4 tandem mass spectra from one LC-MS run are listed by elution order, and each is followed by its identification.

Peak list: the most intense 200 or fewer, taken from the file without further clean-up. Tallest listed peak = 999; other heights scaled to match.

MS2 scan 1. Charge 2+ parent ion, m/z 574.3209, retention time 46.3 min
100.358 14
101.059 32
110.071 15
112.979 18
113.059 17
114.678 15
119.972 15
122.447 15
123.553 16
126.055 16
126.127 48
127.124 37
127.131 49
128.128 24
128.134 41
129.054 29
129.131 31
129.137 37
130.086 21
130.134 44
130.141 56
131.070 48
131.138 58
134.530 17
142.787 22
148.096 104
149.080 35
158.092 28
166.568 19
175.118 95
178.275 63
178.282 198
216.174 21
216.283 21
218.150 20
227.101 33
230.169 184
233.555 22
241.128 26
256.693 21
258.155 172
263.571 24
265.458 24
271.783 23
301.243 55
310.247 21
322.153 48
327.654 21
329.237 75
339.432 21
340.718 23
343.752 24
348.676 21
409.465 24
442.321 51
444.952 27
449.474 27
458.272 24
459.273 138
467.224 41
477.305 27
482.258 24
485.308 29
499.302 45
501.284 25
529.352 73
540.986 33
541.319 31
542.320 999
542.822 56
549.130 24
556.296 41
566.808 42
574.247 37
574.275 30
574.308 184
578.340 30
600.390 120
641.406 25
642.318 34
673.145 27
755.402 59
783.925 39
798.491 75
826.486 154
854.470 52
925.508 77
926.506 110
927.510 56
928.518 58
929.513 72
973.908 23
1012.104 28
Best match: (+229.16)-VISAPEM(+15.99)R (almost certain, 99%)
Modifications: a TMT 6/10/11-plex tag on the N-terminus and oxidation on M7; Formula: C46[13C]4H87N12[15N]O15S; Calculated mass: 1146.6270 Da; Precursor error: +0.2 ppm
Annotation:
ion	m/z
y1	175.118
y2	322.153
b1	329.237
b2	442.321
b3	529.352
b4	600.390
b6	826.486
y1-17	158.092
y2-64	258.155
y6-64	642.318
y7-64	755.402
a1	301.243
a6	798.491
prec-64^2+	542.320
cleaved tag	230.169
reporter	126.127
reporter	127.124
reporter	127.131
reporter	128.128
reporter	128.134
reporter	129.131
reporter	129.137
reporter	130.134
reporter	130.141
reporter	131.138
prec-64^2+ 13C	542.822

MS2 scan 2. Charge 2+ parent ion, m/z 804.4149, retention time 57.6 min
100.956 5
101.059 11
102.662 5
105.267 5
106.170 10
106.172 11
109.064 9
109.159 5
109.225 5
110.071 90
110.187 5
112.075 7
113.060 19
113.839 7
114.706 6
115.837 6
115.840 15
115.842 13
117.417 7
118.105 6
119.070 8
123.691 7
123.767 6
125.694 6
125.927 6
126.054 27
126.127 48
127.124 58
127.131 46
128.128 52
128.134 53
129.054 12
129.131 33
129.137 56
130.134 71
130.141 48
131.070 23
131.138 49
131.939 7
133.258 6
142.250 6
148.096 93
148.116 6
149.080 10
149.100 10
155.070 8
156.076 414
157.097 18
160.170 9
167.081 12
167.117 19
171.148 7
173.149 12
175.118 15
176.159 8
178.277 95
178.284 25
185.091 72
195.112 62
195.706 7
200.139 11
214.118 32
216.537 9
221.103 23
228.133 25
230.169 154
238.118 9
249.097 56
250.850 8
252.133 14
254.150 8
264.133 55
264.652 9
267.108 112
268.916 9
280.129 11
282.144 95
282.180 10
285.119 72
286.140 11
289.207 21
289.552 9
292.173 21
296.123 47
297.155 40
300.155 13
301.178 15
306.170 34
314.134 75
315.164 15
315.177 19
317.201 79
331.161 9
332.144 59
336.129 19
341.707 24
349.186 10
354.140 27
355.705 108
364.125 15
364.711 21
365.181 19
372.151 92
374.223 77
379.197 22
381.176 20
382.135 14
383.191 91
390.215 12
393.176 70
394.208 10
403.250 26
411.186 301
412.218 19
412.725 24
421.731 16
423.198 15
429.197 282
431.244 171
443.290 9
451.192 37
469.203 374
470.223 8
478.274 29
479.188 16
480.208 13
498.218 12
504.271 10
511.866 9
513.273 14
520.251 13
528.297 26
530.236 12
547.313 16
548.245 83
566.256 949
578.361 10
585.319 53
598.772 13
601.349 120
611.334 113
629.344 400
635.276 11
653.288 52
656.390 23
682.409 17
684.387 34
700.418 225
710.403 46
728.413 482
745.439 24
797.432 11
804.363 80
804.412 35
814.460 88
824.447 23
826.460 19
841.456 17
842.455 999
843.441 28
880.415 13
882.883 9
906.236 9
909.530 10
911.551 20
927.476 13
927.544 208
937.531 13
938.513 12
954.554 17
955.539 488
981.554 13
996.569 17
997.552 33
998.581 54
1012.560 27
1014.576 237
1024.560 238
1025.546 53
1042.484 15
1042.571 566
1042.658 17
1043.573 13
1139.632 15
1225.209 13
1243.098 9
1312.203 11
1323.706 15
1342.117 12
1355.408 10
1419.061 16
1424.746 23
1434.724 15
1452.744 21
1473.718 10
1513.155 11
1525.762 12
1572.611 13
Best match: (+229.16)-SGGPTVNLSPPSEH (almost certain, 99%)
Modifications: a TMT 6/10/11-plex tag on the N-terminus; Formula: C66[13C]4H111N18[15N]O24; Calculated mass: 1606.8154 Da; Precursor error: -0.1 ppm; Termini: one end was not made by the enzyme
Annotation:
ion	m/z
y1	156.076
y2	285.119
y3	372.151
y4	469.203
y5	566.256
y6	653.288
y8	880.415
b1	317.201
b2	374.223
b3	431.244
b4	528.297
b5	629.344
b6	728.413
b7	842.455
b8	955.539
b9	1042.571
b10	1139.632
b12	1323.706
b13	1452.744
y2-18	267.108
y3-18	354.140
y4-18	451.192
y5-18	548.245
y6-18	635.276
b5-18	611.334
b6-18	710.403
b7-18	824.447
b8-18	937.531
b8-17	938.513
b9-18	1024.560
b9-17	1025.546
a1	289.207
a3	403.250
a5	601.349
a6	700.418
a7	814.460
a8	927.544
a9	1014.576
prec^2+	804.412
int. SP-28	157.097
int. SP-18	167.081
int. PP-28	167.117
int. SP	185.091
int. PP	195.112
int. NL-28	200.139
int. VN	214.118
int. NL	228.133
int. SPP-18	264.133
int. SPP	282.144
int. PSE-18	296.123
int. TVN-18	297.155
int. PSE	314.134
int. TVN	315.164
int. PPSE	411.186
int. PTVN	412.218
imm. H	110.071
cleaved tag	230.169
reporter	126.127
reporter	127.124
reporter	127.131
reporter	128.128
reporter	128.134
reporter	129.131
reporter	129.137
reporter	130.134
reporter	130.141
reporter	131.138
b9 13C	1043.573

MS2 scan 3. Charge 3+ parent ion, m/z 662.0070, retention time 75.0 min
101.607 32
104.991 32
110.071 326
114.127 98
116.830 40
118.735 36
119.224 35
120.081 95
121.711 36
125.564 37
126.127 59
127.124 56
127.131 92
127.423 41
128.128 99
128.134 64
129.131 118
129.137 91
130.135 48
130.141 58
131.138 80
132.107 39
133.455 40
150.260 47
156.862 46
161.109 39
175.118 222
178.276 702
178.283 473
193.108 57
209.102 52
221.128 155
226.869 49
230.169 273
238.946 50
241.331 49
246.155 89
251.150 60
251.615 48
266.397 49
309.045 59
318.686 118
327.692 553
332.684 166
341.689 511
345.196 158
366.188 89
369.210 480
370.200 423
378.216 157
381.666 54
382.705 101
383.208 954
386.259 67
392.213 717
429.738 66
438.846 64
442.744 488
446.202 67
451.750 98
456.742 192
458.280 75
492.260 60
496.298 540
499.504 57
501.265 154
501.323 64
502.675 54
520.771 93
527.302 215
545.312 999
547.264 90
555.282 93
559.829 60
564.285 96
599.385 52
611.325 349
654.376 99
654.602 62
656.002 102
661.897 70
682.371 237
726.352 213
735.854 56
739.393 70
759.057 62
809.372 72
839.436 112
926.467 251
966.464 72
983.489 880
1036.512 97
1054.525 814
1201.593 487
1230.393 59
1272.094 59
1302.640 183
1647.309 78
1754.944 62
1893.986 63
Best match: (+229.16)-DLSHTFAGSLDDLHAR (almost certain, 99%)
Modifications: a TMT 6/10/11-plex tag on the N-terminus; Formula: C83[13C]4H135N24[15N]O28; Calculated mass: 1983.0013 Da; Precursor error: -1.1 ppm; Termini: one end was not made by the enzyme
Annotation:
ion	m/z
y1	175.118
y2	246.155
y4	496.298
y5	611.325
y6	726.352
y7	839.436
y8	926.467
y9	983.489
y10	1054.525
y11	1201.593
y12	1302.640
b1	345.196
b2	458.280
b3	545.312
b4	682.371
b4^2+	341.689
b5^2+	392.213
b7^2+	501.265
y3-17	366.188
y9-17	966.464
y10-18	1036.512
b3-18	527.302
b4-18^2+	332.684
b6-18^2+	456.742
b7-18^2+	492.260
b8-18^2+	520.771
b9-18^2+	564.285
b12-18^2+	735.854
a4	654.376
prec-18^3+	656.002
int. HA	209.102
int. LH	251.150
imm. H	110.071
imm. F	120.081
cleaved tag	230.169
reporter	126.127
reporter	127.124
reporter	127.131
reporter	128.128
reporter	128.134
reporter	129.131
reporter	129.137
reporter	130.135
reporter	130.141
reporter	131.138

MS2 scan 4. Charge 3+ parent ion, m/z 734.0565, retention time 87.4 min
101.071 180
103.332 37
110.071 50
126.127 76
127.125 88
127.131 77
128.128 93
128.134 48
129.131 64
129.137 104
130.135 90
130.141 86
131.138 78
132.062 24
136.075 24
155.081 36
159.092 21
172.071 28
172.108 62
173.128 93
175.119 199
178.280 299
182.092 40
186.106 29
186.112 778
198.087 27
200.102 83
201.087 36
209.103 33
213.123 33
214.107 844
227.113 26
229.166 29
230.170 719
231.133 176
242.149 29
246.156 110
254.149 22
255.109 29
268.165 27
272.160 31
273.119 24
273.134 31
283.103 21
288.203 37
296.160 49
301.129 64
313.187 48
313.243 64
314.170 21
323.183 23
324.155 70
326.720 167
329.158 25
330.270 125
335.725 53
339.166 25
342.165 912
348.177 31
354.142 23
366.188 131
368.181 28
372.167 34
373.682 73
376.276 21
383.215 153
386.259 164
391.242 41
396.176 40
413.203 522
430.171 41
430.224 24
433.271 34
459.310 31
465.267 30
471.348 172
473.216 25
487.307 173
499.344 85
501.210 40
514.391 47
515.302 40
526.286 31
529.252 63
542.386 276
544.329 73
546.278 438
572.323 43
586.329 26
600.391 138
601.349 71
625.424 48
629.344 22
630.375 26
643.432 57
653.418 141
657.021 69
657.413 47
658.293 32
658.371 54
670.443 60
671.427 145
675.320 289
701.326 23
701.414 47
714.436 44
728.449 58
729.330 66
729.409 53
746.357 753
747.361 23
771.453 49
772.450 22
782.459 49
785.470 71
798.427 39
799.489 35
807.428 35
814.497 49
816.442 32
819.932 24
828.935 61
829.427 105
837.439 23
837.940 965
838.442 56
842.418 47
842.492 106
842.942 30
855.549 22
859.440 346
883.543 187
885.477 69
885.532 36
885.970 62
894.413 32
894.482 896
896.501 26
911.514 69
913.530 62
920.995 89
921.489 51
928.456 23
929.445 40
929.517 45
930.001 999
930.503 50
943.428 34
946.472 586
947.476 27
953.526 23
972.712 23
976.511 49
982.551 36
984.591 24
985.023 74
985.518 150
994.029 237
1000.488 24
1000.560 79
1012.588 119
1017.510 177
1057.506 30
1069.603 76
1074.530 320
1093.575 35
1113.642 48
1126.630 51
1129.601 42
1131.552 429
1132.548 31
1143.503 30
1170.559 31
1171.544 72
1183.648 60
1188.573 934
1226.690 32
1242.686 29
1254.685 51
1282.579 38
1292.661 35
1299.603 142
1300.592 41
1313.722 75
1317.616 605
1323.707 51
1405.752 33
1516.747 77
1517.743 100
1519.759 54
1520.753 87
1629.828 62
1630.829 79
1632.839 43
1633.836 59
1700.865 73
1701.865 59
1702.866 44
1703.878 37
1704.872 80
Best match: (+229.16)-LQALK(+100.02)EGGGASLAEYHAR (highly likely, 90%)
Modifications: a TMT 6/10/11-plex tag on the N-terminus and succinylation on K5; Formula: C93[13C]4H155N26[15N]O31; Calculated mass: 2199.1487 Da; Precursor error: -0.5 ppm
Annotation:
ion	m/z
y1	175.119
y2	246.156
y3	383.215
y4	546.278
y5	675.320
y6	746.357
y6^2+	373.682
y7	859.440
y7^2+	430.224
y8	946.472
y9	1017.510
y10	1074.530
y11	1131.552
y12	1188.573
y13	1317.616
b5	883.543
b6	1012.588
b7	1069.603
b8	1126.630
b9	1183.648
b10	1254.685
y3-17	366.188
y4-17	529.252
y5-17	658.293
y5-18^2+	329.158
y6-17	729.330
y7-17	842.418
y8-18	928.456
y9-17	1000.488
y10-17	1057.506
y12-18	1170.559
y12-17	1171.544
y13-18	1299.603
b5-18^2+	433.271
b11-18	1323.707
a5	855.549
a6	984.591
a10	1226.690
int. GGG	172.071
int. ASL-18	254.149
int. ASL	272.160
int. GGAS	273.119
int. LAE-18	296.160
int. QAL	313.187
int. LAE	314.170
int. YHA	372.167
int. EYH	430.171
int. AEYH	501.210
imm. Q	101.071
imm. H	110.071
imm. Y	136.075
cleaved tag	230.170
reporter	126.127
reporter	127.125
reporter	127.131
reporter	128.128
reporter	128.134
reporter	129.131
reporter	129.137
reporter	130.135
reporter	130.141
reporter	131.138
y6 13C	747.361
y8 13C	947.476
y11 13C	1132.548

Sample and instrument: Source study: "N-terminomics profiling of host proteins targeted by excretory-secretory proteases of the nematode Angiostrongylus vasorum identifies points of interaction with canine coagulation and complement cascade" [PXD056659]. The study's record names Canis lupus familiaris and Angiostrongylus vasorum. Sample conditions: material: plasma (citrate); health: healthy; tmt channels: Angiostrongylus vasorum ESP-treated and PBS control, 5 dogs each; extract: post-polymer N-terminal peptides (TAILS). The digestion used trypsin. Instrument: Orbitrap Fusion Lumos, HCD.